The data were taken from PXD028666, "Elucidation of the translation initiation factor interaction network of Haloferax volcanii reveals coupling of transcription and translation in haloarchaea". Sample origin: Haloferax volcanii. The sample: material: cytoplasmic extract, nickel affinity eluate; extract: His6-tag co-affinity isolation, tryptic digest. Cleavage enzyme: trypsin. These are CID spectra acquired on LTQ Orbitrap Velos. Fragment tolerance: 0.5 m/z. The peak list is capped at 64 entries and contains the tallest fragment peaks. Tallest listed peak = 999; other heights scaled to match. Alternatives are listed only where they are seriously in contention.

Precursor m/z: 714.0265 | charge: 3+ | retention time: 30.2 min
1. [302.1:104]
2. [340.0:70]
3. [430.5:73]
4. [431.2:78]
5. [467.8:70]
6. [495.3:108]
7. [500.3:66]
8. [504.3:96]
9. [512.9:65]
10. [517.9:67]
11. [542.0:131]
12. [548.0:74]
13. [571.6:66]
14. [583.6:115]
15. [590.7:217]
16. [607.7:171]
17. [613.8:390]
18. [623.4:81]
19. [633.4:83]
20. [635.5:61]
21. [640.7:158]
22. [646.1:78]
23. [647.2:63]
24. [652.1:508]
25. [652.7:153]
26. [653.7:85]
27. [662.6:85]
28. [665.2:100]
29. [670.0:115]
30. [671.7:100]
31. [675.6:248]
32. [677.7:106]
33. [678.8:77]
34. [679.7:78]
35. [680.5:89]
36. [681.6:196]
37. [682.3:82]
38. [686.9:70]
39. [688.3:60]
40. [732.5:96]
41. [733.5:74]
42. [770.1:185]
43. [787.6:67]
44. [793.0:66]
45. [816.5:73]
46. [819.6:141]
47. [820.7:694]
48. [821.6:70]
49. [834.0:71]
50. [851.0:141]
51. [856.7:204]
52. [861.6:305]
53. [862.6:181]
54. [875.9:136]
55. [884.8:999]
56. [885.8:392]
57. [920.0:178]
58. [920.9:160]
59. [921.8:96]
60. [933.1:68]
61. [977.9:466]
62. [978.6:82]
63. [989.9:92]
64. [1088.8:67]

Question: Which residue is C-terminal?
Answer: R = arginine.

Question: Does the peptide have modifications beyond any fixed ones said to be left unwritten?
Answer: Nope.

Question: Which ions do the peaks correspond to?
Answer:
y4	504.3
y5 +E	633.4
y6 +V	732.5
y7 +E	861.6
y7 2+	431.2
y8 2+ +K	495.3
y9 +V	1088.8
y11 2+ +KH	677.7
y13 2+ +NA	770.1
y14 2+ +T	820.7
y16 2+ +GA	884.8
y17 2+ +A	920.0
y18 2+ +D	977.9
y18 3+	652.1
b3 +DAD	302.1
b13 2+	640.7
b18 2+	933.1
a8	688.3
y7 13C	862.6

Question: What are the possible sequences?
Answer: DADAGATNAKHVKEVEEVTR [99%]

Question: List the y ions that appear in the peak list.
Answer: y4, y5, y6, y7, y8, y9, y11, y13, y14, y16, y17 and y18.

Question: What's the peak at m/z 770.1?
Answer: That peak, m/z 770.1, is y13 2+: the last 13 residues (NAKHVKEVEEVTR), charge 2+.

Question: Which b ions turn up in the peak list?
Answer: b3, b13 and b18.